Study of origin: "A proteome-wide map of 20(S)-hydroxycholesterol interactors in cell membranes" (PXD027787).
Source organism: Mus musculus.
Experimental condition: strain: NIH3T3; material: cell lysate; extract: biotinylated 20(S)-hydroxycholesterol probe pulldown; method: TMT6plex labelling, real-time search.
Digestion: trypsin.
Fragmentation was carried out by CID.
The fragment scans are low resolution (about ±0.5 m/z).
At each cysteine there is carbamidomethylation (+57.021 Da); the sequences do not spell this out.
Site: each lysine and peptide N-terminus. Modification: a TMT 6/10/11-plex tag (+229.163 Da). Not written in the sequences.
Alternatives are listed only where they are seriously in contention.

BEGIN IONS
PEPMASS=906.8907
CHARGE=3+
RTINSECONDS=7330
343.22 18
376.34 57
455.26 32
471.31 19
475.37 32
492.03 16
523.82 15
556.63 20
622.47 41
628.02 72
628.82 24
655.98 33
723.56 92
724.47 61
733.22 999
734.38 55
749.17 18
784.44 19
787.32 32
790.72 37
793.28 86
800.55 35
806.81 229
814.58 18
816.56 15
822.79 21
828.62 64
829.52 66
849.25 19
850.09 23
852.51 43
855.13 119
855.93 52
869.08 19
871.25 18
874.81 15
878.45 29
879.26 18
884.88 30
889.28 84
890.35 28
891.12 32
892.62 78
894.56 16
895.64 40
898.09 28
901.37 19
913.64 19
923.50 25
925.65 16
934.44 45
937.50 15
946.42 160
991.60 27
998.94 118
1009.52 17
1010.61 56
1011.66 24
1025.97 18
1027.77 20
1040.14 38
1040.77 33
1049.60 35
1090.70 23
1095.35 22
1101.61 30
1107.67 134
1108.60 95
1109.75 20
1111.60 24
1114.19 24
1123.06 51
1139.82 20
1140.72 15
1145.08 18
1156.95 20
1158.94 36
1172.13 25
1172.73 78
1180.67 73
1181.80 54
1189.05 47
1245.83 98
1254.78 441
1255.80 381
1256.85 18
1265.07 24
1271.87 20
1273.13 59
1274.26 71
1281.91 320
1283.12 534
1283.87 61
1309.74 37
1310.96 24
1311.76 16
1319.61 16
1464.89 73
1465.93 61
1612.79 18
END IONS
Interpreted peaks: 376.34 y1, 471.31 b2, 475.37 y2, 622.47 y3, 628.02 b7(2+), 723.56 y4, 733.22 y9(2+), 790.72 y10(2+), 793.28 y15(3+), 800.55 a3, 806.81 b8(2+), 828.62 b3, 852.51 y5, 855.13 b9(2+), 923.50 y6, 946.42 y13(2+), 998.94 b12(2+), 1010.61 y7, 1011.66 y7 iso1, 1107.67 y8, 1108.60 y8 iso1, 1139.82 b6, 1140.72 b6 iso1, 1254.78 b7, 1255.80 b7 iso1, 1464.89 y9, 1465.93 y9 iso1
Sequence: IQKPTLDKPSAETFVK (prob. 0.99)
PTMs: only the fixed ones; Formula: C114[13C]16H216N24[15N]4O33; Calculated mass: 2717.6503 Da; Error: -0.0 ppm; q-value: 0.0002; Precursor neutral mass: 2717.650 Da